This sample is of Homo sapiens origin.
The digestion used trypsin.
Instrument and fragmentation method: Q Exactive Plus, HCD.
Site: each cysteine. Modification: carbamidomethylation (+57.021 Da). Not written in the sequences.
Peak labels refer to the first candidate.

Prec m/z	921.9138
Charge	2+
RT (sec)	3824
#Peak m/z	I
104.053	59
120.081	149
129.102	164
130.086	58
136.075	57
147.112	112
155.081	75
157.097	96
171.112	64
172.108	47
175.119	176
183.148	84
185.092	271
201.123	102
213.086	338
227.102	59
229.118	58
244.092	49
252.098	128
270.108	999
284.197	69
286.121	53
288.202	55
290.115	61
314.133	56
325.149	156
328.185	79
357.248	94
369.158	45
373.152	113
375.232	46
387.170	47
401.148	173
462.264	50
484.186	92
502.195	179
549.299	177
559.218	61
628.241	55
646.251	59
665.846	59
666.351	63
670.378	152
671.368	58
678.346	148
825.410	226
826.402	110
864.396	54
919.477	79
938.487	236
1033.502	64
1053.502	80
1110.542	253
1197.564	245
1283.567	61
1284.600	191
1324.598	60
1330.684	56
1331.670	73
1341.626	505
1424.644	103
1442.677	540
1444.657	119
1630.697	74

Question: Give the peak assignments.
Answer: y1 = 175.119 | y2 = 288.202 | y3 = 375.232 | y4 = 462.264 | y5 = 549.299 | y6 = 678.346 | y7 = 825.410 | y8 = 938.487 | y10 = 1110.542 | y11 = 1197.564 | y12 = 1284.600 | y13 = 1341.626 | y14 = 1442.677 | y17²⁺ = 864.396 | b2 = 213.086 | b3 = 270.108 | b4 = 401.148 | b5 = 502.195 | b6 = 559.218 | b7 = 646.251 | y13-NH3 = 1324.598 | y14-H2O = 1424.644 | b3-H2O = 252.098 | b5-H2O = 484.186 | b7-H2O = 628.241 | a2 = 185.092 | a4 = 373.152 | PG internal = 155.081 | SL internal = 201.123 | DI internal = 229.118 | PGM internal = 286.121 | GMT internal = 290.115 | PGMT internal = 387.170 | immonium M = 104.053 | immonium F = 120.081

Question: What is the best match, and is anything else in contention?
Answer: DPGMTGSSGDIFESSSLR [99%]

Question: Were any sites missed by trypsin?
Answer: None were missed.

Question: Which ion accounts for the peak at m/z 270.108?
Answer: m/z 270.108 is b3: the first 3 residues (DPG), charge 1+.